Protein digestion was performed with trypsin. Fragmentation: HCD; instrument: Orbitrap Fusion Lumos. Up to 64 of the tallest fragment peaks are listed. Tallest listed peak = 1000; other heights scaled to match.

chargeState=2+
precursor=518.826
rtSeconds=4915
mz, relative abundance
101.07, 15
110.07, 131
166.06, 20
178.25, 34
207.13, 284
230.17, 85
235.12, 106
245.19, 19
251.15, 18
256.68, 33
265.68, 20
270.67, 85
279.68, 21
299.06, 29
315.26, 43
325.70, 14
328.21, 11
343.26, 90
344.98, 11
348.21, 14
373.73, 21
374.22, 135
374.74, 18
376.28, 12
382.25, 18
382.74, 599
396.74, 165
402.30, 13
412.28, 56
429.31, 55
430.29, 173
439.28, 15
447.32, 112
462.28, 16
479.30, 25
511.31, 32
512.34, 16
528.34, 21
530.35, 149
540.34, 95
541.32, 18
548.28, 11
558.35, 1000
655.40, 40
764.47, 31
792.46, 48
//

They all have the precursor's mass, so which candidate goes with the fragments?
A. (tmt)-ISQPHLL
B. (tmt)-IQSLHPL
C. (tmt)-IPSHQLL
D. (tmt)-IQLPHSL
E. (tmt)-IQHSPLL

Option A. Match counts for b and y ions: 9 for A, 3 for B, 4 for C, 1 for D and 5 for E.

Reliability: fairly confident
Identified fragments:
101.07	Q immonium
110.07	H immonium
207.13	int(PH-CO)
230.17	whole tag
235.12	int(PH)
245.19	y2
251.15	int(HL)
315.26	a1
343.26	b1
348.21	int(PHL)
382.25	y3
396.74	b5²⁺
402.30	a2
412.28	b2-H2O
430.29	b2
479.30	y4
530.35	a3
540.34	b3-H2O
541.32	b3-NH3
558.35	b3
655.40	b4
764.47	a5
792.46	b5